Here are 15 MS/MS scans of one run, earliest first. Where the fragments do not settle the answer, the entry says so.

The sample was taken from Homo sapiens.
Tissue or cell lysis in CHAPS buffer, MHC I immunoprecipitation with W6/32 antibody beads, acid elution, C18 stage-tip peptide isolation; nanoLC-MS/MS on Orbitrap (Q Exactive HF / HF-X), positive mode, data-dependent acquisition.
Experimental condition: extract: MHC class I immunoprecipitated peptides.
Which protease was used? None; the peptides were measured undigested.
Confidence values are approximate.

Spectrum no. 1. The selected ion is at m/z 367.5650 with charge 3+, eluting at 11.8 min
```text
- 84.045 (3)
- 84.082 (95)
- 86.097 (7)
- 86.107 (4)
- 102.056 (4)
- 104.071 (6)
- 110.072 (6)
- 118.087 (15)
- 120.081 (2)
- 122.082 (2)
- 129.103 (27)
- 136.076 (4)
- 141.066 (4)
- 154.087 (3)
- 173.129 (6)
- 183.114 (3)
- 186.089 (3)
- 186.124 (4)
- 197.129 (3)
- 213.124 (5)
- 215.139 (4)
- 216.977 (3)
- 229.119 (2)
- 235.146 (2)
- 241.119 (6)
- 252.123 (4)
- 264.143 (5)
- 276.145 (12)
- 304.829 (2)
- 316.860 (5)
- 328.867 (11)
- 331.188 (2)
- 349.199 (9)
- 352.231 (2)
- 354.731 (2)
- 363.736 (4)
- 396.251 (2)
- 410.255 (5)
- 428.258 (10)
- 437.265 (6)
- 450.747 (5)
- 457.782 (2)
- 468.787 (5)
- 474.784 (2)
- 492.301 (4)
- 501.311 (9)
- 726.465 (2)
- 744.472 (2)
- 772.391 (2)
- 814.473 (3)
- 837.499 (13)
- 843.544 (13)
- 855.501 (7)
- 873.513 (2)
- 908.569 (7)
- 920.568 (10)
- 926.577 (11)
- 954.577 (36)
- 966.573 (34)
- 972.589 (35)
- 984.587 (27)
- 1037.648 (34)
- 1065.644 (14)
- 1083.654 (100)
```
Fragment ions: -
Candidate sequences: unknown

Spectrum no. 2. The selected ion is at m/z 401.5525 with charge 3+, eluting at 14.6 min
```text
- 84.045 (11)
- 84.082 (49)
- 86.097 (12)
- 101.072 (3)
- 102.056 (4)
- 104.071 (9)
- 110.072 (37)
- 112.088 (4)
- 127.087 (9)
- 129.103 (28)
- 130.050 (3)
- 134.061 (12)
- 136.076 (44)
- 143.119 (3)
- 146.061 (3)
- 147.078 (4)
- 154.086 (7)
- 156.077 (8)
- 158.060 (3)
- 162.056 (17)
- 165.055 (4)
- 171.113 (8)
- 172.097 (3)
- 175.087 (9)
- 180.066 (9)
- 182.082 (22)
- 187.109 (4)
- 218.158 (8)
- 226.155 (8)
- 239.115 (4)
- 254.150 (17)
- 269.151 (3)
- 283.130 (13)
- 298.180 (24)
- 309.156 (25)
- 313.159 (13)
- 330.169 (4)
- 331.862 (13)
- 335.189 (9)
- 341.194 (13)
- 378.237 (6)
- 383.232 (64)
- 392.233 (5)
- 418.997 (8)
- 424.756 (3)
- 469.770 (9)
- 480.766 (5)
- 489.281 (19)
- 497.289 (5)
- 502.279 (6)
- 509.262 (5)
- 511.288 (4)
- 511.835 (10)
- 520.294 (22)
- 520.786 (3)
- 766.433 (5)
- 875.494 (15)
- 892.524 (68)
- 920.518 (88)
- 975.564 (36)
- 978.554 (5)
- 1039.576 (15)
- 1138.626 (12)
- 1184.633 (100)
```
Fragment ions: 182.082 y1 +Y; 283.130 y2 +T; 392.233 b6^2; 920.518 b7 +H; 511.288 b8^2 +T; 330.169 y5-H2O^2; 127.087 b2-NH3^2; 766.433 b6-NH3; 383.232 b6-H2O^2; 502.279 b8-H2O^2; 892.524 a7; 84.045 imm(Q-NH3); 86.097 imm(L/I); 101.072 imm(Q); 110.072 imm(H); 112.088 imm(R-NH3); 136.076 imm(Y)
Candidate sequences:
  RIQQRTHTY | fair, 70%
  something unlisted | speculative, 30%

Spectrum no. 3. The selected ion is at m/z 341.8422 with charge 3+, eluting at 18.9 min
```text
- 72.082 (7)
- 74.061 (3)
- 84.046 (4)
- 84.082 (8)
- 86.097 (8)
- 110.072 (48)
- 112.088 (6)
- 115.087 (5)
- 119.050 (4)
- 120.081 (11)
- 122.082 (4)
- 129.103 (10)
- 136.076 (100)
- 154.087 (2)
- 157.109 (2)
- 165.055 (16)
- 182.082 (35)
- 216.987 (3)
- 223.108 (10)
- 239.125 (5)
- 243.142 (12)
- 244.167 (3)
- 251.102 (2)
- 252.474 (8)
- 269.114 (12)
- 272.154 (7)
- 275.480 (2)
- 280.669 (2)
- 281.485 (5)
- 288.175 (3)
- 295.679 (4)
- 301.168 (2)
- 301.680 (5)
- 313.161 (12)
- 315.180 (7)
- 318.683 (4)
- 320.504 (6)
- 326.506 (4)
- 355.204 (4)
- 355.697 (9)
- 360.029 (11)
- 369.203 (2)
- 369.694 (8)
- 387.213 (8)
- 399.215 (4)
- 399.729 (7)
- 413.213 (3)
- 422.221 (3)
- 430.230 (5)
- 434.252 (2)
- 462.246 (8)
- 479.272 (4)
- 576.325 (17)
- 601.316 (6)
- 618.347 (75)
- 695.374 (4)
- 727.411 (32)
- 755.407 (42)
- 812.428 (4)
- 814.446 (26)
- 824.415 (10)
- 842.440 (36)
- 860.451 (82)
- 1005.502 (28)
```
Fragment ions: 182.082 y1 +Y; 269.114 y2 +S; 315.180 b3 +RSA; 462.246 b4 +F; 618.347 b5 +R; 755.407 b6 +H; 842.440 b7 +S; 251.102 y2-H2O; 601.316 b5-NH3; 301.168 b5-NH3^2; 369.203 b6-H2O^2; 369.694 b6-NH3^2; 413.213 b7-NH3^2; 434.252 a4; 727.411 a6; 814.446 a7; 110.072 imm(H); 112.088 imm(R-NH3); 120.081 imm(F); 136.076 imm(Y)
Candidate sequences:
  RSAFRHSY | good, 90%
Monoisotopic mass: 1022.5046 Da; Share of listed intensity explained: 56%; Cleavages seen: 5 of 7; Species: Homo sapiens

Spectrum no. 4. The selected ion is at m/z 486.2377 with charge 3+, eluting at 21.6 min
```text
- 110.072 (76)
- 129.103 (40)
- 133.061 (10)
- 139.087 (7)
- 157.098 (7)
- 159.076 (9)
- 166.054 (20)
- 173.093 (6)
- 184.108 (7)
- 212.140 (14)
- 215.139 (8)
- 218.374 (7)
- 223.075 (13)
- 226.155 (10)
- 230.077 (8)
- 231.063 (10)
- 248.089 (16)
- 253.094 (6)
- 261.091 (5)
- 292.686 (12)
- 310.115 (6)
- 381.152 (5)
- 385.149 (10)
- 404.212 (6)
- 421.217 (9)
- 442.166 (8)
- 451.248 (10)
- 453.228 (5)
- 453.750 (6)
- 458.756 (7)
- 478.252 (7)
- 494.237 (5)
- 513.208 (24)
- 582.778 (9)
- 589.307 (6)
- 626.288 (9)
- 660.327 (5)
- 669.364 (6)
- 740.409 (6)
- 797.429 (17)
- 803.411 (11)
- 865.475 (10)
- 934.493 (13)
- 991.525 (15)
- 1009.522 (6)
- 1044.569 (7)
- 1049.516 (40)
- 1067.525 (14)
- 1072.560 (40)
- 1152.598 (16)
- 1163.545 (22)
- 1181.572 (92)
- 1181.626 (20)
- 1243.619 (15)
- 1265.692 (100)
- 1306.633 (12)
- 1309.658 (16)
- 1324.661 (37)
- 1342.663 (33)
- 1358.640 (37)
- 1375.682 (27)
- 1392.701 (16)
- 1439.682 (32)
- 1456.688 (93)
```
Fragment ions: 133.061 y1 +N; 248.089 y2 +D; 385.149 y3 +H; 442.166 y4 +G; 513.208 y5 +A; 626.288 y6 +L; 1009.522 y10; 1181.572 y12 +GD; 1309.658 y13 +K; 1072.560 b11; 1324.661 b13 +HD; 230.077 y2-H2O; 231.063 y2-NH3; 582.778 y12-NH3^2; 212.140 b2-CH4SO; 1306.633 b13-H2O; 1044.569 a11; 310.115 internal GHD; 381.152 internal AGHD; 110.072 imm(H)
Candidate sequences:
  M(+15.99)KGDRAGVLAGHDN | firm, 99%
Monoisotopic mass: 1455.6889 Da; Share of listed intensity explained: 35%; Cleavages seen: 9 of 13; Species: Homo sapiens

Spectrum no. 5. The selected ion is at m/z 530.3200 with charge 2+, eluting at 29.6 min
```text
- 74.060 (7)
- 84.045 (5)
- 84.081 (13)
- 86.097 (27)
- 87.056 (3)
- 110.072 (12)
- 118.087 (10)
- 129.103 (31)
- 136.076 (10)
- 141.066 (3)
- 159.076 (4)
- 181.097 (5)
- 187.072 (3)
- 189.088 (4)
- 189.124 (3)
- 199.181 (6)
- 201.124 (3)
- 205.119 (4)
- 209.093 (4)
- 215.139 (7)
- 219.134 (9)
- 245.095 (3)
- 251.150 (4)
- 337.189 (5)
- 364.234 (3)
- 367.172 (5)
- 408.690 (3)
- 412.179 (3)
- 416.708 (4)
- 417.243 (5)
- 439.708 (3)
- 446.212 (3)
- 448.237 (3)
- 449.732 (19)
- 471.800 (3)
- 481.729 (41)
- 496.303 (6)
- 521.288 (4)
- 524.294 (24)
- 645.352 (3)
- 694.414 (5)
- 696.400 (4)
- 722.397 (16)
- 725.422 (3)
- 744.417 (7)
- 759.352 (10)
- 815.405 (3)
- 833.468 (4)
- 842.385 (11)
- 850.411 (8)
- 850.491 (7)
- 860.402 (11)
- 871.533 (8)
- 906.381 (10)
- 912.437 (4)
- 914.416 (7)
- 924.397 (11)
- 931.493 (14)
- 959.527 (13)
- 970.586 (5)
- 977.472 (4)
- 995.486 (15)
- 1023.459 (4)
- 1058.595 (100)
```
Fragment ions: -
Candidate sequences: unknown

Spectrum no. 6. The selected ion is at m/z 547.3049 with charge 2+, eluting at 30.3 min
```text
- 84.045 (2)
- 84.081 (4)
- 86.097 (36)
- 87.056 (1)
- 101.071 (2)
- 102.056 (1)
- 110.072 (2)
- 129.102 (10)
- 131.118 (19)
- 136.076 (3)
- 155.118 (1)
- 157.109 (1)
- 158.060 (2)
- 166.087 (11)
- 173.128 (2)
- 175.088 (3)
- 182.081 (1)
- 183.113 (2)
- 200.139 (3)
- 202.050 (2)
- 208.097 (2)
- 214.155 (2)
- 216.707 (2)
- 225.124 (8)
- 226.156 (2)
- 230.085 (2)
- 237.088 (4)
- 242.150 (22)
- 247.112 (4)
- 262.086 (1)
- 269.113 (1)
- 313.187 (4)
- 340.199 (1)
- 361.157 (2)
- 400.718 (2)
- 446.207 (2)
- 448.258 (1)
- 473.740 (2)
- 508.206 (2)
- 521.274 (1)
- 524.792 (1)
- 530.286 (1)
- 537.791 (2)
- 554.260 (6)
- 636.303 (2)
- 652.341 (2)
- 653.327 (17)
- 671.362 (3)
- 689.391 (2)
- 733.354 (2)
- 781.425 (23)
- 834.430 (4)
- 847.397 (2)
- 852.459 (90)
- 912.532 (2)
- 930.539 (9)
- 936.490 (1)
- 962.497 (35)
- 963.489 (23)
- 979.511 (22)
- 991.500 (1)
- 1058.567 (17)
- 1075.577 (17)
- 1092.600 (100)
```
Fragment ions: 182.081 y1 +Y; 269.113 y2 +S; 554.260 y4 +RE; 653.327 y5 +V; 781.425 y6 +K; 852.459 y7 +A; 242.150 b2 +LQ; 313.187 b3 +A; 912.532 b8; 636.303 y5-NH3; 963.489 y8-NH3; 225.124 b2-NH3; 448.258 b8-NH3^2; 214.155 a2; 200.139 internal AK; 84.045 imm(E-H2O); 84.081 imm(K-NH3); 86.097 imm(L/I); 101.071 imm(Q); 102.056 imm(E); 136.076 imm(Y)
Candidate sequences:
  LQAKVRESY | good, 95%
Monoisotopic mass: 1092.5928 Da; Share of listed intensity explained: 45%; Cleavages seen: 6 of 8; Species: Homo sapiens

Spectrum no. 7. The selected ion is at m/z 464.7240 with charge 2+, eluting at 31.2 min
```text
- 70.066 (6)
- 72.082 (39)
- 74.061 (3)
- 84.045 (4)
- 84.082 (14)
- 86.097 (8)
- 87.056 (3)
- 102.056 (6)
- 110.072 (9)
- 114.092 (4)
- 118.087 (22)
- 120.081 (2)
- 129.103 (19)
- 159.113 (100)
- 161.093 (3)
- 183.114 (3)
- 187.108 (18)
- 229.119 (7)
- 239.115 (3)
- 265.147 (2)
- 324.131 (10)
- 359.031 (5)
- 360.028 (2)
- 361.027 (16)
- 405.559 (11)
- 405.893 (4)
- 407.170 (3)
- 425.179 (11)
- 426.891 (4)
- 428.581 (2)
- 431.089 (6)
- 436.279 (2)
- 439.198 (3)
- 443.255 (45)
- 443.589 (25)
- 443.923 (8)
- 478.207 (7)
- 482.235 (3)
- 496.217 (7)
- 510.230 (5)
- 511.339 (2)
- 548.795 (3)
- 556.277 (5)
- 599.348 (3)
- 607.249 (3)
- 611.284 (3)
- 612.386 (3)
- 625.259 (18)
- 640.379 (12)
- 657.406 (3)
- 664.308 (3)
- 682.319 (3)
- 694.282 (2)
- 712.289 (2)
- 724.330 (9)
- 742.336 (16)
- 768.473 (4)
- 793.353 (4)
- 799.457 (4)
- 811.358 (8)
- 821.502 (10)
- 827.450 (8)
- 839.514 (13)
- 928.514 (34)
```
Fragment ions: 118.087 y1 +V; 556.277 y5; 742.336 y7 +DA; 187.108 b2 +SV; 510.230 b5 +DAH; 611.284 b6 +T; 682.319 b7 +A; 811.358 b8 +E; 229.119 y2-H2O; 724.330 y7-H2O; 664.308 b7-H2O; 793.353 b8-H2O; 159.113 a2; 482.235 a5; 324.131 internal DAH; 425.179 internal DAHT; 439.198 internal HTAE; 72.082 imm(V); 74.061 imm(T); 84.045 imm(E-H2O); 102.056 imm(E); 110.072 imm(H)
Candidate sequences:
  SVDAHTAEV | good, 95%
Monoisotopic mass: 927.4298 Da; Share of listed intensity explained: 46%; Cleavages seen: 6 of 8; Species: Homo sapiens

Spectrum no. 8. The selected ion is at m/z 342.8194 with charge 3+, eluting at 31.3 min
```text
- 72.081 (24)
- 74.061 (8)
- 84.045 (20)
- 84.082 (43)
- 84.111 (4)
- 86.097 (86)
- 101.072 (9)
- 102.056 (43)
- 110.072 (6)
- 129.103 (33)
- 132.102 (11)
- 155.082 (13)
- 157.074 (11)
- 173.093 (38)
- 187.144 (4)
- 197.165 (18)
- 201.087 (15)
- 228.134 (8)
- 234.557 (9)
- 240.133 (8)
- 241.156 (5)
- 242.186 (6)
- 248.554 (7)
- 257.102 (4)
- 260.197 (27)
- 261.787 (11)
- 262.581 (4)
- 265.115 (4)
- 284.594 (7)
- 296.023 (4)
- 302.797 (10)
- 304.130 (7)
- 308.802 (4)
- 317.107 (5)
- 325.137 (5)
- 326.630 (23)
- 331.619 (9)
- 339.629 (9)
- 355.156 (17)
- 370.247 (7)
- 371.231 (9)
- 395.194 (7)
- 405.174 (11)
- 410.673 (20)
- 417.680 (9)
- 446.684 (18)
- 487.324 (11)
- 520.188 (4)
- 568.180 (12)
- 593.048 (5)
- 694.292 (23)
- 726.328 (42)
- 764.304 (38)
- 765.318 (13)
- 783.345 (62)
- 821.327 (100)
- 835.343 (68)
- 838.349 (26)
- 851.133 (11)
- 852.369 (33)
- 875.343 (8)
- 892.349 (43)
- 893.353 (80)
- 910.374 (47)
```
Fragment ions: -
Candidate sequences: no reliable match

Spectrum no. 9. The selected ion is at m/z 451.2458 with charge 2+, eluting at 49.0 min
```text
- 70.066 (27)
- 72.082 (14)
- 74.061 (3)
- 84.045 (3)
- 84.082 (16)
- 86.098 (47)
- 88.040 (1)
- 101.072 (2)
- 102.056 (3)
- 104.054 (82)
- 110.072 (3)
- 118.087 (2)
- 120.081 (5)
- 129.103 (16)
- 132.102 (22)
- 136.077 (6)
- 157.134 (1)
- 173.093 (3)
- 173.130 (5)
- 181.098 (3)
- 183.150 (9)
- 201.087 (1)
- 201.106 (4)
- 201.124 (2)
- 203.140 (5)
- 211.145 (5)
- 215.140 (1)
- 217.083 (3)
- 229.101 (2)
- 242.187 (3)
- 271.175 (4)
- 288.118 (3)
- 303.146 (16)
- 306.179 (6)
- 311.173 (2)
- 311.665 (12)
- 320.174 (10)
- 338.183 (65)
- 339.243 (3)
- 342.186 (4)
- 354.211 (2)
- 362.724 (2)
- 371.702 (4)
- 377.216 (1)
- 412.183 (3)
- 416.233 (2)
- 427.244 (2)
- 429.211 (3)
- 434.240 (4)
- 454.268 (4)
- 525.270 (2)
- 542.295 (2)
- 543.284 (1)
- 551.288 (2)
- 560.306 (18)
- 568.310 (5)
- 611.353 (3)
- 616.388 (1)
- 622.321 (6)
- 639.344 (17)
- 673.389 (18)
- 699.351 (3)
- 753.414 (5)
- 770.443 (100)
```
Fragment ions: 132.102 y1 +L; 203.140 y2 +A; 560.306 y5 +KDN; 673.389 y6 +I; 770.443 y7 +P; 229.101 b2 +MP; 342.186 b3 +I; 699.351 b6 +KDN; 542.295 y5-H2O; 543.284 y5-NH3; 753.414 y7-NH3; 377.216 y7-NH3^2; 201.106 a2; 183.150 internal PI-CO; 211.145 internal PI; 242.187 internal IK; 339.243 internal PIK; 429.211 internal KDNA; 454.268 internal PIKD; 568.310 internal PIKDN; 639.344 internal PIKDNA; 70.066 imm(P); 84.082 imm(K-NH3); 86.098 imm(L/I); 88.040 imm(D); 104.054 imm(M)
Candidate sequences:
  MPIKDNAL | good, 85%
  something unlisted | speculative, 15%
Monoisotopic mass: 900.4739 Da; Share of listed intensity explained: 64%; Cleavages seen: 5 of 7; Species: Homo sapiens

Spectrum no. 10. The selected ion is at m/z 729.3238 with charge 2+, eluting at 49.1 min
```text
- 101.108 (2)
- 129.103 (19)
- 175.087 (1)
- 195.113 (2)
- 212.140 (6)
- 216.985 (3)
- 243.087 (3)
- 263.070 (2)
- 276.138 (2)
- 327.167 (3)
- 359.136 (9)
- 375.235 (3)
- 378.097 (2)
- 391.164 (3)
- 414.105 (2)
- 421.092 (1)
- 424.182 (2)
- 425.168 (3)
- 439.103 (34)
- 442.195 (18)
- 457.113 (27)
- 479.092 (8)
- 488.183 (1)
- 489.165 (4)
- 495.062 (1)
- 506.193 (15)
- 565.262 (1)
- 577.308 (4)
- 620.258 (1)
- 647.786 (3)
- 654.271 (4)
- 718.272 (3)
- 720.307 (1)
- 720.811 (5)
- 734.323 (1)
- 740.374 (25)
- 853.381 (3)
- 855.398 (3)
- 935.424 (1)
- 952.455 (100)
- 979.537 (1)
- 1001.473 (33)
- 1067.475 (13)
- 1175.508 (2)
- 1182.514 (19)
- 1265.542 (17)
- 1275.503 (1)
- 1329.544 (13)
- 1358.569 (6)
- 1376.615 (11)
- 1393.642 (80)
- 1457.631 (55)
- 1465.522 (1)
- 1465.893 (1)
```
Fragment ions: -
Candidate sequences: no reliable match

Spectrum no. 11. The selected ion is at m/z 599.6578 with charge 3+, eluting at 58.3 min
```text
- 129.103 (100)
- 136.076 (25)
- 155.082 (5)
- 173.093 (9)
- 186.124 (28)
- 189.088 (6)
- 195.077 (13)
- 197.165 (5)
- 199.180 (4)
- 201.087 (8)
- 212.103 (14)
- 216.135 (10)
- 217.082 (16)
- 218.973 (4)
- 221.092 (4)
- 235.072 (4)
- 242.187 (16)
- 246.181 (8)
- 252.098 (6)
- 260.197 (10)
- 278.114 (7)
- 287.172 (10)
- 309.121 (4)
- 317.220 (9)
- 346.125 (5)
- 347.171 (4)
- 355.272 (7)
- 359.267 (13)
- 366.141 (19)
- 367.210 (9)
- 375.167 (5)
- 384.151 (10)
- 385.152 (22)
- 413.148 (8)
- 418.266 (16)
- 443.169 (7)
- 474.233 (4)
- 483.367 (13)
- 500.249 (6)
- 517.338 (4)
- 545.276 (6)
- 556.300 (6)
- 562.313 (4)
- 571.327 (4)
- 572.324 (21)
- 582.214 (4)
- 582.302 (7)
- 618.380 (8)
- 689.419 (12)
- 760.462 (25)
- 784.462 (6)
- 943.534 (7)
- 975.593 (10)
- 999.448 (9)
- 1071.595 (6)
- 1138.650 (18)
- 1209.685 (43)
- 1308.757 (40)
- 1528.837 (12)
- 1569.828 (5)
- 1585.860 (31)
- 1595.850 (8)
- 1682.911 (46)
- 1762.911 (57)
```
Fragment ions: 260.197 y2 +KL; 317.220 y3 +G; 418.266 y4 +T; 517.338 y5 +V; 618.380 y6 +T; 689.419 y7 +A; 760.462 y8 +A; 975.593 y10 +SK; 1138.650 y11 +Y; 1209.685 y12 +A; 1308.757 y13 +V; 1528.837 y15 +GY; 1585.860 y16 +G; 1682.911 y17 +P; 212.103 b2 +NP; 242.187 y2-H2O; 195.077 b2-NH3; 252.098 b3-NH3; 309.121 b4-NH3; 278.114 internal GGY; 287.172 internal SKA; 375.167 internal PGGY; 474.233 internal PGGYV; 545.276 internal PGGYVA; 136.076 imm(Y)
Candidate sequences:
  NPGGYVAYSKAATVTGKL | firm, 99%
Monoisotopic mass: 1795.9468 Da; Share of listed intensity explained: 45%; Cleavages seen: 14 of 17; Species: Homo sapiens

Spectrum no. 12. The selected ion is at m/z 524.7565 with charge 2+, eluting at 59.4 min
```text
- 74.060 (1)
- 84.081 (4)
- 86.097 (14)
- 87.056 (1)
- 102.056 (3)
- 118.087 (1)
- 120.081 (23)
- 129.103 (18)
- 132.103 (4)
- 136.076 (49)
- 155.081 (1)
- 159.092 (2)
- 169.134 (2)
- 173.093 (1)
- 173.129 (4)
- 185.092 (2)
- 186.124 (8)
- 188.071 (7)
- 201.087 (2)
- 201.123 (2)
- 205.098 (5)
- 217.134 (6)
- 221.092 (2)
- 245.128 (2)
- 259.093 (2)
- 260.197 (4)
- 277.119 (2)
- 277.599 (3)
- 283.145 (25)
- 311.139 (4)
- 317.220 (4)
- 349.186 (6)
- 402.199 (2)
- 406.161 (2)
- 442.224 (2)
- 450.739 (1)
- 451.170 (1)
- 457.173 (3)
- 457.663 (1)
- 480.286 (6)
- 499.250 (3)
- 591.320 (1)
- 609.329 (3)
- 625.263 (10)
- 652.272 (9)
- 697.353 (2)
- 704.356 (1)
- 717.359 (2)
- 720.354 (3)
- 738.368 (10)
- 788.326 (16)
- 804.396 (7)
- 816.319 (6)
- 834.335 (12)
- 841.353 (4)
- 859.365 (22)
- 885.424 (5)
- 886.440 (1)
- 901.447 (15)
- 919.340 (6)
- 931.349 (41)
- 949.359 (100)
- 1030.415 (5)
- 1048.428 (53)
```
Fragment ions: -
Candidate sequences: unknown

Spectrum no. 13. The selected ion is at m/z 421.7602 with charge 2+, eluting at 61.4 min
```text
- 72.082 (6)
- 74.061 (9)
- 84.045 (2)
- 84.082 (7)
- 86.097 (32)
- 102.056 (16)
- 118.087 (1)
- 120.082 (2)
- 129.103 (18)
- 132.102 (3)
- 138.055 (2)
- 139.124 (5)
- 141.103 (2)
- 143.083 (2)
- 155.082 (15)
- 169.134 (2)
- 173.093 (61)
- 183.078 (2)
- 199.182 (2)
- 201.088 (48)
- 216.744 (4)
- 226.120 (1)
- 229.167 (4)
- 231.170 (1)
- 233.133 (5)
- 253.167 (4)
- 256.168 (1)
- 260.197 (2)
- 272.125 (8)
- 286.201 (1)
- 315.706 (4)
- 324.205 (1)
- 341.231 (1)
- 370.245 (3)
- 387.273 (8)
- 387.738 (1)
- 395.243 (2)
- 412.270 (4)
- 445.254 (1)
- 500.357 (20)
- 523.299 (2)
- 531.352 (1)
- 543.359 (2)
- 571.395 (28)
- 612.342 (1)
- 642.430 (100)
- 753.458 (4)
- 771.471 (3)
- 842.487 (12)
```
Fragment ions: 118.087 y1 +V; 231.170 y2 +L; 387.273 y3 +R; 500.357 y4 +L; 571.395 y5 +A; 286.201 y5^2; 642.430 y6 +A; 771.471 y7 +E; 201.088 b2 +AE; 272.125 b3 +A; 370.245 y3-NH3; 753.458 y7-H2O; 183.078 b2-H2O; 173.093 a2; 143.083 internal AA; 256.168 internal AAL; 341.231 internal ALR; 412.270 internal AALR; 72.082 imm(V); 84.045 imm(E-H2O); 86.097 imm(L/I); 102.056 imm(E)
Candidate sequences:
  AEAALRLV | firm, 99%
Monoisotopic mass: 841.5022 Da; Share of listed intensity explained: 75%; Cleavages seen: 7 of 7; Species: Homo sapiens

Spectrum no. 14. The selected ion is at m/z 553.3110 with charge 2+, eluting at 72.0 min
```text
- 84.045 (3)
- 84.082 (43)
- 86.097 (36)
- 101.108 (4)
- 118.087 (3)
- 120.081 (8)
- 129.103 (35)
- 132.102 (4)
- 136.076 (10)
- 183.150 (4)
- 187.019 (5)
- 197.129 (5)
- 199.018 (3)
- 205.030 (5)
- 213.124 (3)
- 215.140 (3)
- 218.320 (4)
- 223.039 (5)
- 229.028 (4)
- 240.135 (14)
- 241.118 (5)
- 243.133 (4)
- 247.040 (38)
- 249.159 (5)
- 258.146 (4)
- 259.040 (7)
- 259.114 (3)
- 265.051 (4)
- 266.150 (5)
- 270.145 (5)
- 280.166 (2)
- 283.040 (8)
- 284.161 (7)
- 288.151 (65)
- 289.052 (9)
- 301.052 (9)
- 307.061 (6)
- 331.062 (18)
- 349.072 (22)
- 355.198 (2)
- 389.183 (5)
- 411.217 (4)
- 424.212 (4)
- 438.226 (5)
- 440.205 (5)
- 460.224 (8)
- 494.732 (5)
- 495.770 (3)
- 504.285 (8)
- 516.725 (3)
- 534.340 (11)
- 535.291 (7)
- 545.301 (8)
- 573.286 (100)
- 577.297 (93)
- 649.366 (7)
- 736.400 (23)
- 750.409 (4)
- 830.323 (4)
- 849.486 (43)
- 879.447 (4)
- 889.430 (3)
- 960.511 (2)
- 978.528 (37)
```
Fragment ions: -
Candidate sequences: no peptide assigned

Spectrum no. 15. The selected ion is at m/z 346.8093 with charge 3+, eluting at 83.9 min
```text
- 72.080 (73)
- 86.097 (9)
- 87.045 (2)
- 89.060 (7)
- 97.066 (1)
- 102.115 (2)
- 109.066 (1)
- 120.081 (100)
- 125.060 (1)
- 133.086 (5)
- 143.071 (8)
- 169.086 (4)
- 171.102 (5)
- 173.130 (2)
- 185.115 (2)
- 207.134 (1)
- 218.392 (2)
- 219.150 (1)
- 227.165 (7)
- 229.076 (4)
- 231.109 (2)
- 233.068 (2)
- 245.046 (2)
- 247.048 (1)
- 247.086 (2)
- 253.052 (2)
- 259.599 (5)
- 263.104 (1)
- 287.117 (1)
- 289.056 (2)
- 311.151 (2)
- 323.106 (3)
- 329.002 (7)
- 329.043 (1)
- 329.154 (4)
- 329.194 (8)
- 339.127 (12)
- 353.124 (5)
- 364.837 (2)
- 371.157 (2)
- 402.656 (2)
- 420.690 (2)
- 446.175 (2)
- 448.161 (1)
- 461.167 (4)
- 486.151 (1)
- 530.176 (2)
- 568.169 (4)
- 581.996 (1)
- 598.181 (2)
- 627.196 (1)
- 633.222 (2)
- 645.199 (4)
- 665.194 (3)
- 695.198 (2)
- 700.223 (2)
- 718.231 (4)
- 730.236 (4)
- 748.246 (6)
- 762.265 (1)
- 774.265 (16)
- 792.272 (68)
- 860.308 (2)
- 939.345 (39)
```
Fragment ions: -
Candidate sequences: none found